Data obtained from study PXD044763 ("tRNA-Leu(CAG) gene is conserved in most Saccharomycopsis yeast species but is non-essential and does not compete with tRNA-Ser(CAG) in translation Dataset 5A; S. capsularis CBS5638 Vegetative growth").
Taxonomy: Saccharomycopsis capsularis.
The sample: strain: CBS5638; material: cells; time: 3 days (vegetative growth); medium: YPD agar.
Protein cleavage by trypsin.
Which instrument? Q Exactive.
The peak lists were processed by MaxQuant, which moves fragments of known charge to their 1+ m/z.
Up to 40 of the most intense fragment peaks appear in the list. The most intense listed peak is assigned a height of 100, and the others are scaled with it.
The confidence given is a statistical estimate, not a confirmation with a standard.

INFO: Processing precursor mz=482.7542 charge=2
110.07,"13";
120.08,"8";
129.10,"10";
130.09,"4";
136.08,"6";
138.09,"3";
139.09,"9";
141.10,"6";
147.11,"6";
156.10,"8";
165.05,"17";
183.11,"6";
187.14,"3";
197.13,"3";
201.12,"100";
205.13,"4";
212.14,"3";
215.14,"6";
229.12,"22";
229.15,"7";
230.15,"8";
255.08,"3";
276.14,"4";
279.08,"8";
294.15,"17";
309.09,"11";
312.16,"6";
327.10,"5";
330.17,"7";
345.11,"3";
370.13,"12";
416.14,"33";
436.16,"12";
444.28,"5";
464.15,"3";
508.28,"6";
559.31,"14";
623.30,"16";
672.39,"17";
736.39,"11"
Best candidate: DLIDTLM[Oxidation]K, 0.99
Mods: oxidation on M7 | Molecular formula: C41H73N9O15S | Calculated monoisotopic mass: 963.4947 Da | Share of listed intensity explained: 59% | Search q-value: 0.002 | Precursor neutral mass: 963.494 Da | Order not shown by the fragments: D1-L2, T5-L6
Annotated peaks: y1-H2O = 129.10 | y1-NH3 = 130.09 | y1 = 147.11 | TL-CO internal = 187.14 | TL-H2O internal = 197.13 | a2 = 201.12 | TL internal = 215.14 | b2 = 229.12 | y2-CH4SO = 230.15 | y2-H2O = 276.14 | y2 = 294.15 | y5²⁺ = 312.16 | IDT internal = 330.17 | y4-CH4SO = 444.28 | y4 = 508.28 | y5-CH4SO = 559.31 | y5 = 623.30 | y6-CH4SO = 672.39 | y6 = 736.39